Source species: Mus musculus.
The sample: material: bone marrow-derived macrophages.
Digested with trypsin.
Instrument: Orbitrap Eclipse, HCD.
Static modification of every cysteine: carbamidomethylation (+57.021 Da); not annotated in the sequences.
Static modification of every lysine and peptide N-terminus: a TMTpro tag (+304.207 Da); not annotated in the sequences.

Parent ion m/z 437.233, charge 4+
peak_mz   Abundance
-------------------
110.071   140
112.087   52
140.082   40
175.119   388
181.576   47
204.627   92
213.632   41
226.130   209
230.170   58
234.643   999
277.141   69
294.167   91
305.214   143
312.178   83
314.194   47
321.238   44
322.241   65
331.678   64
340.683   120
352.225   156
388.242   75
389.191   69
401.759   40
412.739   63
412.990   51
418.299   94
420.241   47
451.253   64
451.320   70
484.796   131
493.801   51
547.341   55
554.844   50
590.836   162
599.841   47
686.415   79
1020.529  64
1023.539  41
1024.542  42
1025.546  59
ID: LERVPS[+79.9663]PDHRR, confident
Modified residues: phosphorylation on S6
Calculated mass: 1744.9059 Da
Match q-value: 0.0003
From protein: Pre-mRNA-splicing factor 38A (Prpf38a, Q4FK66)
Organism: Mus musculus
Fragment ions: 110.071 = Imm-H; 112.087 = Imm-R-NH3; 175.119 = y(1); 226.130 = y(3)-NH3++; 234.643 = y(3)++; 294.167 = int HR; 305.214 = tag ion; 314.194 = y(2)-NH3; 331.678 = y(5)-H2O++; 340.683 = y(5)++; 352.225 = b(3)++; 401.759 = b(4)++; 412.739 = precursor-H3PO4++++; 412.990 = precursor-H3PO4++++ 13C; 418.299 = b(1); 451.253 = y(3)-NH3; 484.796 = b(6)-H3PO4++; 547.341 = b(2); 590.836 = b(8)-H3PO4++; 686.415 = b(3)-NH3